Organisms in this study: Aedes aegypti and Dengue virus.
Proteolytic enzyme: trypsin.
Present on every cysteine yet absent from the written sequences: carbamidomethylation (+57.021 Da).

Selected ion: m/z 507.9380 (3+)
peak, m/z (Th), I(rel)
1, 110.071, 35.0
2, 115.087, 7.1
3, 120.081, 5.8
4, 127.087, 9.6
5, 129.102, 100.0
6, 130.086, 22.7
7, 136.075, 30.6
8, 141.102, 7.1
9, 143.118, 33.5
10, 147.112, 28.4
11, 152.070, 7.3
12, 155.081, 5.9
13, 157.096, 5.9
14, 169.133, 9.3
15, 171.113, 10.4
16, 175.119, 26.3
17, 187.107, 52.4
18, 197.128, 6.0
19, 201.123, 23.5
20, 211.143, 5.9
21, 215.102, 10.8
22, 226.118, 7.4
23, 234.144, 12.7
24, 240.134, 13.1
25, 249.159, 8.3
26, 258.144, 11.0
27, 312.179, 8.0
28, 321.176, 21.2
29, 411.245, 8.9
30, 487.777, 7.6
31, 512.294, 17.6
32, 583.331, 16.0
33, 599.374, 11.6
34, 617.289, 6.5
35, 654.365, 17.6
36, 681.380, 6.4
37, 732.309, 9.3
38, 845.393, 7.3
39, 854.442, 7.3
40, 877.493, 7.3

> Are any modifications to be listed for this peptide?
No, none.

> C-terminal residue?
It is arginine (R).

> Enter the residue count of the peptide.
14 amino acid residues.

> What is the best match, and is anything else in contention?
DVEKPVAEAATVHR - 99%

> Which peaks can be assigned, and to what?
y1 at 175.119, y2 at 312.179, y3 at 411.245, y4 at 512.294, y5 at 583.331, y6 at 654.365, y8 at 854.442, b2 at 215.102, a2 at 187.107, imm(H) at 110.071

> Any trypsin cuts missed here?
No missed cleavages.